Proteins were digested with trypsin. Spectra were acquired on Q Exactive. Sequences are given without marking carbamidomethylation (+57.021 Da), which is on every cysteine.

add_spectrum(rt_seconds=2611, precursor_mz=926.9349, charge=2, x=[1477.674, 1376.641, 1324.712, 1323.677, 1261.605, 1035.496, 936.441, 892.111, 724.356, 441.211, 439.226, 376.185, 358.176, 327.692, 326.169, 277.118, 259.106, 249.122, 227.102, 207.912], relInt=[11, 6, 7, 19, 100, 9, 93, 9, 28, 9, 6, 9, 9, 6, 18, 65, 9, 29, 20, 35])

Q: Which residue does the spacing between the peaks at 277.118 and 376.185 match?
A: Spacing 99.067 -> valine (V), residue mass 99.068.

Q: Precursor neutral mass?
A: M = (m/z − 1.00728) × 2 = 1851.855 Da.

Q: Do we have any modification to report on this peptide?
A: The answer is no.

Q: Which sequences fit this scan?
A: EFVTDPEVPDGVEYTR
Match probability: 99%

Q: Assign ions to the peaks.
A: y3 +YTR at 439.226 | y6 +GVE at 724.356 | y8 +PD at 936.441 | y9 +V at 1035.496 | y11 +PE at 1261.605 | y12 +D at 1376.641 | y13 +T at 1477.674 | b2 +EF at 277.118 | b3 +V at 376.185 | b2-H2O at 259.106 | b3-H2O at 358.176 | a2 at 249.122 | internal PE at 227.102 | internal PEV at 326.169

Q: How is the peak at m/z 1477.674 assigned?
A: m/z 1477.674 represents y13, namely the last 13 residues (TDPEVPDGVEYTR), charge 1+.

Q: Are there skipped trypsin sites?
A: It has none.